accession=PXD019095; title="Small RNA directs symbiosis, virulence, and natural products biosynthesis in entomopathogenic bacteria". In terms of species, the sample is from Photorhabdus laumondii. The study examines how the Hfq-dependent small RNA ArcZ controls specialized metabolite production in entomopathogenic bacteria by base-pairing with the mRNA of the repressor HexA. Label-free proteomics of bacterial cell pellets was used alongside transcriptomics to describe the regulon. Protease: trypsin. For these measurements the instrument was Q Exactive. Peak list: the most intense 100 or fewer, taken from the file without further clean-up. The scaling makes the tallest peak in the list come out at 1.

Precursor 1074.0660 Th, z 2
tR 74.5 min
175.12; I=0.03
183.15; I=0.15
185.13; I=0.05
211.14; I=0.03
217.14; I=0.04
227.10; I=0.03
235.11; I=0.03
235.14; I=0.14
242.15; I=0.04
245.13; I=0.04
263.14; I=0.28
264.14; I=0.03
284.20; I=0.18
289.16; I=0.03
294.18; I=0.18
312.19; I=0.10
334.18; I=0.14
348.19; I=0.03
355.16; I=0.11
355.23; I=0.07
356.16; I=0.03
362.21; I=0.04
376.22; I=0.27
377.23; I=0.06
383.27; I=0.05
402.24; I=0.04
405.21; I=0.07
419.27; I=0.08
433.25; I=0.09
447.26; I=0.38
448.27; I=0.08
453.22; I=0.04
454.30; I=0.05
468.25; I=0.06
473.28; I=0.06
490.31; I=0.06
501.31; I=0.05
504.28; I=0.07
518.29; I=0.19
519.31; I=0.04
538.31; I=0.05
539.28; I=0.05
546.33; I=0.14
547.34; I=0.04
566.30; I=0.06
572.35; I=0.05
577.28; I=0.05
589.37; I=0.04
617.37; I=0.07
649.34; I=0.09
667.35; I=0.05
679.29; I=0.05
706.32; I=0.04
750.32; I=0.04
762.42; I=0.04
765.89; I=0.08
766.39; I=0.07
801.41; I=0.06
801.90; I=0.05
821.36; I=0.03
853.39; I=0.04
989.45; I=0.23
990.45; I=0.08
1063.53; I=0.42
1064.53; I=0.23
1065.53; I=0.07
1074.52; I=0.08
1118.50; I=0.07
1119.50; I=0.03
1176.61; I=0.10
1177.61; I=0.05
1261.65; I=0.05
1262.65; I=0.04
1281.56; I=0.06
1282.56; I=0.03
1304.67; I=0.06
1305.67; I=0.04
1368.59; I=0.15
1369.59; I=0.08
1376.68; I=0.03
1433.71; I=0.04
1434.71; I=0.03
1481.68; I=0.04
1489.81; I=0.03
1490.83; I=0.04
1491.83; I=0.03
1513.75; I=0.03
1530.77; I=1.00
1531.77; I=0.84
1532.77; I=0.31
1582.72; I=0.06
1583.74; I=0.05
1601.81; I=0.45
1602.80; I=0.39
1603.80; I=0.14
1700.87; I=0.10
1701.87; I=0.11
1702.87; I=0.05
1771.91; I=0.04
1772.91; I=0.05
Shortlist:
* YVLAVAPEQLPLFEEIC[+57.0215]R (prob. 99%)
Calculated mass: 2146.1133 Da | Precursor error: +1.9 ppm | Explained intensity: 71% | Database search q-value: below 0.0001 | Protein: Phosphoribosylformylglycinamidine synthase (purL, Q7N1Z4) | Position in protein: 550-567 | Order not fixed by the main ion series: Y1-V2, P11-L12, E15-C17
Fragment ions:
- y1, 175.12
- internal LP-CO, 183.15
- internal LA, 185.13
- internal LP, 211.14
- internal PE, 227.10
- a2, 235.14
- internal QL, 242.15
- b2-H2O, 245.13
- b2, 263.14
- b2 13C, 264.14
- internal VLA, 284.20
- internal PEQ, 355.16
- internal LAVA, 355.23
- internal PEQ 13C, 356.16
- b3, 376.22
- b3 13C, 377.23
- internal VLAV, 383.27
- a4, 419.27
- b4, 447.26
- b4 13C, 448.27
- internal PEQL, 468.25
- b5, 546.33
- b5 13C, 547.34
- y4, 577.28
- a6, 589.37
- b6, 617.37
- y5, 706.32
- y12 2+, 765.89
- y12 2+ 13C, 766.39
- y13 2+, 801.41
- y13 2+ 13C, 801.90
- y6, 853.39
- y8, 1063.53
- y8 13C, 1064.53
- y8 13C2, 1065.53
- y9, 1176.61
- y9 13C, 1177.61
- y10, 1304.67
- y10 13C, 1305.67
- y11, 1433.71
- y11 13C, 1434.71
- y12-NH3, 1513.75
- y12, 1530.77
- y12 13C, 1531.77
- y12 13C2, 1532.77
- y13, 1601.81
- y13 13C, 1602.80
- y13 13C2, 1603.80
- y14, 1700.87
- y14 13C, 1701.87
- y14 13C2, 1702.87
- y15, 1771.91
- y15 13C, 1772.91